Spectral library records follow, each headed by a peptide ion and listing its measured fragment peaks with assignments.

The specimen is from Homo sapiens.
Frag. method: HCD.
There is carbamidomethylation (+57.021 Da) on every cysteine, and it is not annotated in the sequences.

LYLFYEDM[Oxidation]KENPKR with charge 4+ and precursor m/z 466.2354
<pre>
102.055: 0.014 Imm-E
119.049: 0.013
120.081: 0.292 Imm-F
129.103: 0.046
136.076: 0.844 Imm-Y
147.113: 0.016
159.077: 0.021
173.129: 0.022
175.119: 0.095 y1
177.103: 0.016
185.165: 0.039
187.145: 0.065
201.124: 0.014
205.065: 0.011
213.160: 0.038
215.140: 0.033
233.132: 0.018
233.165: 0.449 LF-CO internal
249.160: 1.000 a2
261.160: 0.178 LF internal
265.119: 0.022 YE-CO internal
277.155: 0.354 b2
283.145: 0.126 FY-CO internal
288.204: 0.020
293.114: 0.022 YE internal
311.140: 0.044 FY internal
318.149: 0.016
390.240: 0.029 b3
400.268: 0.073 y3
408.141: 0.024 YED internal
422.224: 0.012
424.224: 0.023 YLF internal
440.182: 0.013 FYE internal
445.756: 0.011
459.746: 0.022 y7++
514.311: 0.049 y4
517.259: 0.026 y8++
527.356: 0.017
549.781: 0.012 y9-CH4SO++
555.211: 0.013 FYED internal
572.777: 0.013 y9-H2O++
581.781: 0.047 y9++
607.324: 0.026
614.388: 0.035
631.314: 0.050 y10-CH4SO++
631.368: 0.015
632.372: 0.016
643.354: 0.054 y5
645.373: 0.022
663.313: 0.158 y10++
671.380: 0.011
704.848: 0.041 y11-CH4SO++
717.380: 0.066
720.410: 0.068
728.334: 0.014 y11-NH3++
736.848: 0.122 y11++
771.450: 0.028 y6
784.500: 0.014
918.486: 0.013 y7
1033.513: 0.017 y8
</pre>
Probability correct: 0.99

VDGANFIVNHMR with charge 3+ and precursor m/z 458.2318
<pre>
120.081: 0.123 Imm-F
129.066: 0.037 GA internal
129.102: 0.027
133.085: 0.036
169.097: 0.176
173.055: 0.120 DG internal
175.119: 0.117 y1
186.087: 0.035 AN internal
187.107: 0.206 a2
198.087: 0.035
215.102: 0.174 b2
226.081: 0.034
231.019: 0.053
233.165: 0.045
234.123: 0.094 NF-CO internal
243.108: 0.120 GAN internal
244.092: 0.116 DGA internal
262.119: 0.085 NF internal
272.124: 0.043 b3
297.154: 0.033
306.159: 0.093 y2
340.124: 0.029
345.155: 0.027
358.134: 0.072 DGAN internal
362.182: 0.076
375.201: 0.043 NFI internal
385.209: 0.048 y6++
385.704: 0.035
390.176: 0.099 GANF internal
426.191: 0.029 y3-NH3
442.169: 0.028
443.218: 0.129 y3
454.981: 0.032
460.182: 0.061
472.288: 0.051
486.237: 0.032
488.178: 0.042
503.257: 0.030
505.202: 0.128
507.252: 0.033 y8-NH3++
515.764: 0.114 y8++
540.235: 0.047 y4-NH3
551.285: 0.038 y9++
555.255: 0.035
557.260: 0.411 y4
559.257: 0.045
571.284: 0.033 y10-NH3++
573.267: 0.053
579.797: 0.123 y10++
601.259: 0.033
628.303: 0.049 y11-H2O++
628.799: 0.095 y11-NH3++
629.292: 0.038
637.307: 0.165 y11++
639.302: 0.074 y5-NH3
656.328: 1.000 y5
666.314: 0.060
667.309: 0.038
692.359: 0.035
752.386: 0.048 y6-NH3
769.412: 0.591 y6
779.393: 0.054
916.480: 0.256 y7
1030.529: 0.089 y8
</pre>
Probability correct: 0.99

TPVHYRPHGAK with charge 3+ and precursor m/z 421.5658
<pre>
110.072: 0.182 Imm-H
127.088: 0.021
129.103: 0.177 y1-H2O
130.087: 0.114 y1-NH3
147.114: 0.111 y1
155.083: 0.051
166.062: 0.062
169.135: 0.216 PV-CO internal
171.114: 0.171 a2
175.121: 0.039
197.130: 0.077 PV internal
199.109: 0.111 b2
209.141: 0.022 VH-CO internal
218.152: 0.024 y2
220.110: 0.049
237.136: 0.112 VH internal
265.132: 0.023
275.174: 0.121 y3
280.167: 0.105 b3-H2O
301.133: 0.021 HY internal
303.148: 0.023
322.509: 0.153 y8+++
334.190: 0.044 PVH internal
355.532: 0.071 y9+++
358.861: 0.023
374.689: 0.042
381.881: 0.046
382.207: 0.051
387.884: 0.589 y10+++
396.210: 0.045
406.889: 0.084
410.207: 0.096
414.731: 0.243 y7++
415.561: 0.123 p-H2O+++
415.896: 0.124 p-NH3+++
419.212: 0.151
457.232: 0.045 HYR internal
459.743: 0.053
472.749: 0.051
474.256: 0.098
474.750: 0.125 y8-NH3++
483.260: 1.000 y8++
508.270: 0.089
509.287: 0.089 y5
514.273: 0.040 b9-H2O++
517.278: 0.066
523.787: 0.072
532.795: 0.511 y9++
537.789: 0.057
558.794: 0.051 b10++
567.806: 0.021
572.318: 0.046
572.814: 0.062 y10-NH3++
581.322: 0.374 y10++
653.357: 0.037 PVHYR internal
665.387: 0.086 y6
682.347: 0.039
700.359: 0.071
791.423: 0.024
810.445: 0.043
819.407: 0.075
828.454: 0.258 y7
837.420: 0.049
965.513: 0.077 y8
</pre>
Probability correct: 0.99

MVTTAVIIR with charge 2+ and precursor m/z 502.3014
<pre>
110.072: 0.029
120.081: 0.064
129.102: 0.075
130.086: 0.046
136.076: 0.032
143.118: 0.032 AV-CO internal
145.097: 0.019 TA-CO internal
147.113: 0.023
155.082: 0.028 TA-H2O internal
155.118: 0.027
156.113: 0.019
157.097: 0.025
158.100: 0.451
171.113: 0.024 AV internal
173.092: 0.045 TA internal
173.129: 0.033 VT-CO internal
175.119: 0.241 y1
183.076: 0.025
183.113: 0.033 VT-H2O internal
185.092: 0.086 TT-H2O internal
199.181: 0.033 II-CO internal
201.087: 0.021
201.123: 0.071 VT internal
203.104: 0.042 TT internal
203.121: 1.000 a2
205.116: 0.020
227.175: 0.020 II internal
231.116: 0.191 b2
232.141: 0.027
256.129: 0.057 TTA-H2O internal
271.176: 0.064 y2-NH3
272.161: 0.020 TAV internal
274.141: 0.024 TTA internal
284.196: 0.019 AVI internal
288.203: 0.062 y2
314.152: 0.024 b3-H2O
331.208: 0.097
332.163: 0.043 b3
355.197: 0.023
356.232: 0.036
369.236: 0.046
373.208: 0.053 VTTA internal
375.235: 0.022
384.260: 0.044 y3-NH3
401.287: 0.123 y3
474.273: 0.023
482.308: 0.019
486.293: 0.026
488.319: 0.054
500.355: 0.227 y4
522.304: 0.025
531.292: 0.022
571.393: 0.289 y5
603.346: 0.027
672.441: 0.241 y6
690.379: 0.079
729.462: 0.064
737.467: 0.051
755.480: 0.019 y7-H2O
773.488: 0.688 y7
775.507: 0.046
783.472: 0.040
854.543: 0.037 y8-H2O
872.557: 0.062 y8
</pre>
Probability correct: 0.99

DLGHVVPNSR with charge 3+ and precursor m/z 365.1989
<pre>
110.072: 0.195 Imm-H
112.077: 0.537
112.083: 0.037
120.082: 0.311
127.088: 0.181
129.103: 0.589
130.088: 0.072
136.077: 0.255
138.084: 0.037
138.093: 0.416
138.102: 0.044
141.103: 0.057
147.114: 0.196
155.083: 0.236
158.094: 0.037 y1-NH3
167.094: 0.089
169.135: 0.040
171.151: 0.099
175.120: 0.294 y1
176.108: 0.077
178.063: 0.053
183.151: 0.185
185.043: 0.054
194.120: 0.207
195.089: 0.399
199.111: 0.045
201.125: 0.706 a2
203.055: 0.055
211.146: 0.042
212.105: 0.070 b4++
214.103: 0.082
223.145: 0.448
237.129: 0.195 y4++
242.096: 0.044
248.162: 0.043
251.105: 0.061
262.153: 0.066 y2
279.173: 0.510
291.167: 0.046
294.157: 0.311 GHV internal
294.187: 0.097
376.197: 0.248 y3
387.164: 0.048
387.272: 0.057
391.203: 0.049
403.716: 0.056
412.726: 0.190
423.202: 0.241 b4
433.237: 0.064 y8++
433.740: 0.106
462.241: 0.047
466.588: 0.049
473.251: 1.000 y4
488.324: 0.094
491.740: 0.072
494.278: 0.071 a5
515.330: 0.051
522.273: 0.222 b5
531.331: 0.058
572.322: 0.262 y5
573.318: 0.055
614.307: 0.253
671.389: 0.371 y6
727.390: 0.098
</pre>
Probability correct: 0.99